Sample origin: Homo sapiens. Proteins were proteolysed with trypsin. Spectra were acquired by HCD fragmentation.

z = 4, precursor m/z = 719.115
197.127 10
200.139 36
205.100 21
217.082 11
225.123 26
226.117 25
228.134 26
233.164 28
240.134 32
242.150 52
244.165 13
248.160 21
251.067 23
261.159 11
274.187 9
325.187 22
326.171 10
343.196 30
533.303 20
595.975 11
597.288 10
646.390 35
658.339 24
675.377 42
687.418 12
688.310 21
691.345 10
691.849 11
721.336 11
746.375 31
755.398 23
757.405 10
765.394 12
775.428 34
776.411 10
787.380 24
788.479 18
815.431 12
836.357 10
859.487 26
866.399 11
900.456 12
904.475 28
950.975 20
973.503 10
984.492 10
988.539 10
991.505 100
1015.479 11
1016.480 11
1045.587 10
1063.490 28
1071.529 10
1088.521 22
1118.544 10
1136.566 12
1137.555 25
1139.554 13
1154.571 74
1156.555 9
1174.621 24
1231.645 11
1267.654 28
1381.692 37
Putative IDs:
1. LQTMKEELDFQKNIYSEELRETK at M+1, probability 90%
Chemical formula: C125H202N32O43S
Monoisotopic mass: 2871.4324 Da
Intensity explained: 55%
From protein: Prelamin-A/C (LMNA, P02545)
Protein's organism: Homo sapiens
Observed mass: 2872.431 Da (M+1 peak)
Identified fragments: 248.160 = y2, 533.303 = y4, 646.390 = y5, 775.428 = y6, 904.475 = y7, 991.505 = y8, 1154.571 = y9, 1267.654 = y10, 1381.692 = y11, 691.345 = y11++, 755.398 = y12++, 1071.529 = y17++, 242.150 = b2, 343.196 = b3, 973.503 = b8, 1088.521 = b9, 746.375 = b12++, 1136.566 = y9-H2O, 1137.555 = y9-NH3, 225.123 = b2-NH3, 325.187 = b3-H2O, 326.171 = b3-NH3, 200.139 = int NI-CO, 217.082 = int SE, 228.134 = int NI, 691.849 = y11++ isotope